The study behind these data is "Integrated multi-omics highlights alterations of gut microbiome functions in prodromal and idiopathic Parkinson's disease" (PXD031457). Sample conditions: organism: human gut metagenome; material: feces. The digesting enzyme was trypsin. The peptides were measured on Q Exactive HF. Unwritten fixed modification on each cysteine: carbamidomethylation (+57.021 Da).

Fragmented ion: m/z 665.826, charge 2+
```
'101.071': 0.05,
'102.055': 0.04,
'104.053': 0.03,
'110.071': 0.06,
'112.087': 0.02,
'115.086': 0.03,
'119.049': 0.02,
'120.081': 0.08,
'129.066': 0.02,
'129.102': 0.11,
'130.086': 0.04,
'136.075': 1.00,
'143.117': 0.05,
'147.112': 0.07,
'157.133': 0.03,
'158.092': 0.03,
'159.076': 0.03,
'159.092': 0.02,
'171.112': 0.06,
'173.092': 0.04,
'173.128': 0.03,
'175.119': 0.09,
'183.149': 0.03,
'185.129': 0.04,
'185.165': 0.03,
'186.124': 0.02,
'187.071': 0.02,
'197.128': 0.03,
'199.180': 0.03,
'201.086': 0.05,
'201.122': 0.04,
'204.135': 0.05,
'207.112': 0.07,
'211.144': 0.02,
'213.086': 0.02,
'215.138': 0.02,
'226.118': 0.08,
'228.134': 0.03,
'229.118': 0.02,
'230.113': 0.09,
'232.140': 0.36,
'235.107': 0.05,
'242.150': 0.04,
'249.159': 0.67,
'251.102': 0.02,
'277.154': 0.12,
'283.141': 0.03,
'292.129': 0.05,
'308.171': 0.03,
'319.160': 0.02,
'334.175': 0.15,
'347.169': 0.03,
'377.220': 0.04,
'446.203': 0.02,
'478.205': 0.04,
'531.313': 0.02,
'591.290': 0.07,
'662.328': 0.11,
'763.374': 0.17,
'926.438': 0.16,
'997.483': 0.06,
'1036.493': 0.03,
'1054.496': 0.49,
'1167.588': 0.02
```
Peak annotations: y1 +R (175.119), y2 +G (232.140), y3 +D (347.169), y4 +M (478.205), y5 +L (591.290), y6 +A (662.328), y7 +T (763.374), y8 +Y (926.438), y9 +A (997.483), y10 +G (1054.496), y11 +I (1167.588), b2 +YI (277.154), b3 +G (334.175), y1-NH3 (158.092), y10-H2O (1036.493), a2 (249.159), int(GA-CO) (101.071), int(GA) (129.066), int(IG-CO) (143.117), int(AL-CO) (157.133), int(IG) (171.112), int(TA) (173.092), int(AL) (185.129), int(AY-CO) (207.112), int(AY) (235.107), int(IGA) (242.150), int(GAY) (292.129), immonium M (104.053), immonium R-NH3 (112.087), immonium Y (136.075)
Shortlist:
1. YIGAYTALMDGR [secure, 99%]
PTMs: none
Elemental formula: C59H91N15O18S
Theoretical neutral mass: 1329.6387 Da
Bonds covered: 11 of 11
Order not shown by the fragments: none